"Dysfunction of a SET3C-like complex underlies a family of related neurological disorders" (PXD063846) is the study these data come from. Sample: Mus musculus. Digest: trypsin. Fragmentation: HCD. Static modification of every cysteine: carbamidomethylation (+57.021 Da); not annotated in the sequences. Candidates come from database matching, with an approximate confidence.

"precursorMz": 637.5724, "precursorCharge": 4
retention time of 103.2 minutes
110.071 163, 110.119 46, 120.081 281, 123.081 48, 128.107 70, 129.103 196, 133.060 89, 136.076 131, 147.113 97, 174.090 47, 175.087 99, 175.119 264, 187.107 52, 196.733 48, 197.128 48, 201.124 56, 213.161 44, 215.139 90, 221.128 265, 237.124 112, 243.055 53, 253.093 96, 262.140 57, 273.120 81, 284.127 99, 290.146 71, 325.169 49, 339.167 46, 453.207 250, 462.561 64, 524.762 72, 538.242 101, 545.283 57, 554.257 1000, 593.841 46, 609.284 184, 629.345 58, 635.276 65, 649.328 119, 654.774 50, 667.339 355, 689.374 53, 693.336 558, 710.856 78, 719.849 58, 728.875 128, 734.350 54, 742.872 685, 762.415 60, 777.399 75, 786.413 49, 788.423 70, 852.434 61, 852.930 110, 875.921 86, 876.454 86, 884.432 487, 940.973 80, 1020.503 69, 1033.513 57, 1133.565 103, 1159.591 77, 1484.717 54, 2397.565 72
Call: (+26)-M(ox)LNHAPSVQIHDVPADLLTYDR
Match confidence: moderate
Neutral mass: 2546.260 Da
Peak identities:
Imm-H	110.07
Imm-Y	136.08
y1	175.12
internal-SV	187.11
internal-VP	197.13
internal-LT	215.14
internal-HD	253.09
y2-NH3	273.12
internal-PAD	284.13
y2	290.15
y5-H2O 2+	325.17
y3	453.21
b12 3+	462.56
b4	538.24
b5-CH4SO	545.28
y4	554.26
b5	609.28
y5-H2O	649.33
y5	667.34
b12 2+	693.34
b13-NH3 2+	734.35
b13 2+	742.87
y6-H2O	762.42
b16-NH3 2+	875.92
b16 2+	884.43
b17 2+	940.97
b9	1020.50
b10	1133.57
b13	1484.72